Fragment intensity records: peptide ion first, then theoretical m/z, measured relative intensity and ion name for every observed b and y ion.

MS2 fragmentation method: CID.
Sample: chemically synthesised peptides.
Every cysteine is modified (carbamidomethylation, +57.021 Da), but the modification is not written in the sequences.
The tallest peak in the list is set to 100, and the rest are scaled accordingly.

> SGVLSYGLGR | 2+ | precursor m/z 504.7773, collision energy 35
175.119 (3) "y1"
232.140 (11) "y2"
244.129 (46) "b3"
345.224 (7) "y3"
357.213 (24) "b4"
383.216 (6) "y7 2+"
402.246 (43) "y4"
432.751 (13) "y8 2+"
444.245 (18) "b5"
461.261 (2) "y9 2+"
565.309 (49) "y5"
607.309 (13) "b6"
652.341 (100) "y6"
664.330 (3) "b7"
765.425 (76) "y7"
777.414 (8) "b8"
834.436 (4) "b9"
864.494 (2) "y8"

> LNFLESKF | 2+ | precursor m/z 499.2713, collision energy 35
166.086 (37) "y1"
228.134 (50) "b2"
294.181 (9) "y2"
375.203 (44) "b3"
381.213 (34) "y3"
385.708 (11) "y6 2+"
416.732 (31) "b7 2+"
442.729 (9) "y7 2+"
488.287 (24) "b4"
510.256 (43) "y4"
617.329 (25) "b5"
623.340 (65) "y5"
704.361 (10) "b6"
770.408 (100) "y6"
832.456 (88) "b7"
884.451 (7) "y7"

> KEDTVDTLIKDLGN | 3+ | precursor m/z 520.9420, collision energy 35
190.082 (5) "y2"
330.190 (22) "y6 2+"
373.172 (2) "b3"
386.732 (10) "y7 2+"
395.185 (9) "b7 2+"
418.193 (5) "y4"
437.256 (20) "y8 2+"
451.727 (54) "b8 2+"
474.219 (2) "b4"
494.769 (8) "y9 2+"
508.269 (22) "b9 2+"
546.288 (38) "y5"
572.316 (6) "b10 2+"
573.288 (9) "b5"
594.827 (2) "y11 2+"
629.830 (4) "b11 2+"
652.341 (2) "y12 2+"
659.372 (100) "y6"
686.372 (67) "b12 2+"
688.315 (9) "b6"
714.883 (63) "b13 2+"
772.456 (7) "y7"
789.362 (21) "b7"
873.504 (1) "y8"
902.447 (16) "b8"
1015.531 (3) "b9"

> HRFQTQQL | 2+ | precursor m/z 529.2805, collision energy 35
260.160 (6) "y2"
294.167 (11) "b2"
388.219 (1) "y3"
399.704 (9) "b6 2+"
441.236 (4) "b3"
463.733 (100) "b7 2+"
489.267 (11) "y4"
569.294 (13) "b4"
670.342 (5) "b5"
764.394 (6) "y6"
798.401 (20) "b6"
920.495 (3) "y7"

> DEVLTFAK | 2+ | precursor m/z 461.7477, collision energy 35
147.113 (5) "y1"
218.150 (7) "y2"
245.077 (69) "b2"
339.713 (4) "y6 2+"
344.145 (56) "b3"
365.218 (12) "y3"
404.234 (6) "y7 2+"
466.266 (16) "y4"
558.277 (7) "b5"
579.350 (100) "y5"
678.419 (86) "y6"
705.345 (2) "b6"
776.383 (7) "b7"

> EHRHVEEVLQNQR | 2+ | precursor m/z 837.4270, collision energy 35
423.210 (2) "b3"
658.363 (1) "y5"
659.337 (2) "b5"
704.376 (6) "y11 2+"
750.371 (1) "b12 2+"
757.432 (4) "y6"
772.906 (100) "y12 2+"
788.380 (6) "b6"
886.474 (5) "y7"
917.422 (3) "b7"
1015.517 (2) "y8"
1016.491 (3) "b8"
1114.585 (2) "y9"
1129.575 (1) "b9"
1251.644 (9) "y10"
1371.676 (1) "b11"
1499.735 (2) "b12"

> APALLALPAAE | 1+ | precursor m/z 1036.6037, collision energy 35
353.218 (3) "b4"
387.187 (4) "y4"
466.302 (15) "b5"
500.271 (6) "y5"
537.340 (30) "b6"
571.309 (1) "y6"
650.424 (100) "b7"
684.393 (1) "y7"
747.476 (3) "b8"
797.477 (2) "y8"
818.513 (10) "b9"
889.551 (36) "b10"

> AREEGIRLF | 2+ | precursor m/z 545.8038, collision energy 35
166.086 (5) "y1"
228.146 (11) "b2"
279.170 (8) "y2"
328.672 (5) "b6 2+"
357.188 (10) "b3"
406.722 (100) "b7 2+"
432.235 (1) "y7 2+"
435.271 (11) "y3"
463.264 (34) "b8 2+"
486.231 (35) "b4"
510.285 (7) "y8 2+"
605.377 (48) "y5"
656.336 (20) "b6"
734.420 (21) "y6"
863.462 (37) "y7"
925.521 (2) "b8"

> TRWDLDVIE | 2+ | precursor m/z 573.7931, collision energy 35
258.156 (3) "b2"
261.145 (29) "y2"
360.213 (6) "y3"
444.235 (27) "b3"
475.240 (9) "y4"
500.267 (91) "b8 2+"
523.269 (7) "y8 2+"
559.262 (17) "b4"
588.324 (3) "y5"
672.346 (12) "b5"
703.351 (2) "y6"
787.373 (19) "b6"
886.442 (100) "b7"
889.430 (4) "y7"
999.526 (80) "b8"